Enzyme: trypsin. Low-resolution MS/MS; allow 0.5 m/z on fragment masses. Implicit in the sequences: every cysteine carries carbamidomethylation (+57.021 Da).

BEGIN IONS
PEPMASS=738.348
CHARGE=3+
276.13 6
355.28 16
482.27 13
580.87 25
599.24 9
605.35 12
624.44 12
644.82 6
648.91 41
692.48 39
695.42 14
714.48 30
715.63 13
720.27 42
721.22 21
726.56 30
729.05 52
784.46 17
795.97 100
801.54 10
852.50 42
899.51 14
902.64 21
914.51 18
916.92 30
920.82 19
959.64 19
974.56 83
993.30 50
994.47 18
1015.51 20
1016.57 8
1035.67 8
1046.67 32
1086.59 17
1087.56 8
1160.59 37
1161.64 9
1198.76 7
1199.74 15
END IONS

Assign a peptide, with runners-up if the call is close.
EK[Label:13C(6)15N(2)]DEIYMK[Label:13C(6)15N(2)]PDFSDEDGIR[Label:13C(6)15N(4)] (99%)

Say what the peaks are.
355.28 y3; 482.27 a4; 580.87 y10++; 599.24 y5; 605.35 b5-H2O; 624.44 b10-H2O++; 648.91 y11++; 695.42 y17+++; 714.48 y6 or y12++; 784.46 y7-NH3; 795.97 y13++; 801.54 y7; 852.50 y14++; 899.51 b7-H2O; 916.92 y15++; 974.56 y16++; 1035.67 b8-H2O; 1160.59 y10; 1161.64 y10 M+1

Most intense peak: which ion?
The peak at m/z 795.97 is assigned to y13++, which represents the last 13 residues (YMKPDFSDEDGIR), charge 2+.

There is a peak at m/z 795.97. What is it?
The signal at m/z 795.97 corresponds to y13++, namely the last 13 residues (YMKPDFSDEDGIR), charge 2+.

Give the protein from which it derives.
ABC transporter ATP-binding protein (NWMN_1303, A0A0H3KCP0), residues 98 to 115.

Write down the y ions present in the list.
y3, y5, y7, y10, y11, y13, y14, y15, y16 and y17.